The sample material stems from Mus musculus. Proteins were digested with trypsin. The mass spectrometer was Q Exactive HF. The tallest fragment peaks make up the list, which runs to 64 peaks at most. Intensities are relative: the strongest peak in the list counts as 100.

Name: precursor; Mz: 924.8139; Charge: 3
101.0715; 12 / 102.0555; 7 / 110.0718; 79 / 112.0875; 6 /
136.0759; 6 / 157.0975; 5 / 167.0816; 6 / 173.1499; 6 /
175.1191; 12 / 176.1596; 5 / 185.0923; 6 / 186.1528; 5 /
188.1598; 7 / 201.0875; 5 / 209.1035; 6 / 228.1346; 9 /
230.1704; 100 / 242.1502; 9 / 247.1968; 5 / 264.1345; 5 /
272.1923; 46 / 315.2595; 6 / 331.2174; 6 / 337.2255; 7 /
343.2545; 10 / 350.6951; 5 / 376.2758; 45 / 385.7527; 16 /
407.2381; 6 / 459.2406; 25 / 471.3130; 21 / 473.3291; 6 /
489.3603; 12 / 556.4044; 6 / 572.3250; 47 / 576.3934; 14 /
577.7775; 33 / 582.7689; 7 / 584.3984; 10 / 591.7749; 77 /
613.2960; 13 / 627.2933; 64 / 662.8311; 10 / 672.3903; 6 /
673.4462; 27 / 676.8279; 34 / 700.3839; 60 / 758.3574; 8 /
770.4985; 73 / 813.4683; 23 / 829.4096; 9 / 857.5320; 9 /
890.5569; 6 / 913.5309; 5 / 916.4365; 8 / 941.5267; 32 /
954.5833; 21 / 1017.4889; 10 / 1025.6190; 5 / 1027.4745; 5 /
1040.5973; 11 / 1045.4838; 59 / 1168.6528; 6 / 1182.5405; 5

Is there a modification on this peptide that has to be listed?
Yes. The peptide carries the following: a TMT 6/10/11-plex tag on the N-terminus, carbamidomethylation on C6 and a TMT 6/10/11-plex tag on K22.

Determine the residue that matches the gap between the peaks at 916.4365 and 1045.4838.
Delta = 129.0473; match: glutamate (E) (residue mass 129.0426).

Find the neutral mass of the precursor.
2771.420 Da [(m/z − 1.00728) × 3].

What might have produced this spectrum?
[+229.1629]-TGPSPC[+57.0215]SEHAVYMTAPSPPSIK[+229.1629] (99%)

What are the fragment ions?
230.1704 (whole tag); 110.0718 (immonium H); 591.7749 (b9++); 770.4985 (y5); 627.2933 (b10++); 1045.4838 (b8); 572.3250 (b4); 376.2758 (y1); 676.8279 (b11++); 673.4462 (y4); 954.5833 (y7); 385.7527 (y5++); 576.3934 (y3); 489.3603 (y2); 1017.4889 (a8); 829.4096 (b6); 857.5320 (y6); 758.3574 (b12++); 916.4365 (b7); 582.7689 (b9-H2O++); 102.0555 (immonium E); 337.2255 (y4++); 185.0923 (internal PS); 136.0759 (immonium Y); 167.0816 (internal PS-H2O); 331.2174 (b1); 209.1035 (internal HA); 1025.6190 (y8); 157.0975 (internal PS-CO); 1182.5405 (b9); 1027.4745 (b8-H2O)

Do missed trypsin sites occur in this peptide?
Zero.

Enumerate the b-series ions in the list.
b1, b4, b6, b7, b8, b9, b10, b11 and b12.

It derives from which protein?
Fibronectin type III and SPRY domain-containing protein 2 (Fsd2, Q8BZ52), residues 421 to 442.

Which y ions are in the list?
y1, y2, y3, y4, y5, y6, y7 and y8.